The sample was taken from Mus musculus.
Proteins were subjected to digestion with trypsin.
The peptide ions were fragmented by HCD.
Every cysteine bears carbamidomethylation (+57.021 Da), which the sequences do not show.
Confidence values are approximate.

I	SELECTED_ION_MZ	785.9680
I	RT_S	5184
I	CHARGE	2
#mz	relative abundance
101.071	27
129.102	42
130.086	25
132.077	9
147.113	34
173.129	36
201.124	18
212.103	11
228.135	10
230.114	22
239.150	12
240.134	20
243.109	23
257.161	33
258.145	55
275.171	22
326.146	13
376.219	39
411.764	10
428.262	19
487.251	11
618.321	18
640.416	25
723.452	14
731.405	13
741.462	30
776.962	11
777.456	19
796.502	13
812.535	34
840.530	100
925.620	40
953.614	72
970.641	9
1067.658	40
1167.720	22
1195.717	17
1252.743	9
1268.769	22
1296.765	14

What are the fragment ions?
imm(Q) at 101.07, y1-18 at 129.10, y1-17 at 130.09, y1 at 147.11, a2 at 173.13, b2 at 201.12, internal-QT-18 at 212.10, internal-IN at 228.14, internal-QT at 230.11, internal-NQ at 243.11, y2-18 at 257.16, y2-17 at 258.15, y2 at 275.17, y3 at 376.22, b8-18(2+) at 411.76, b4 at 428.26, y4-17 at 487.25, y5 at 618.32, b6 at 640.42, b7-18 at 723.45, y6 at 731.41, b7 at 741.46, precursor-18(2+) at 776.96, precursor-17(2+) at 777.46, a8 at 812.54, b8 at 840.53, a9 at 925.62, b9 at 953.61, b10 at 1067.66, a11 at 1167.72, b11 at 1195.72, a12 at 1268.77, b12 at 1296.77

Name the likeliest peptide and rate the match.
SIARVLTVINQTQK
How sure: confident, 99%
Also possible: none

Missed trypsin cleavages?
The number of missed sites is 1: after R4.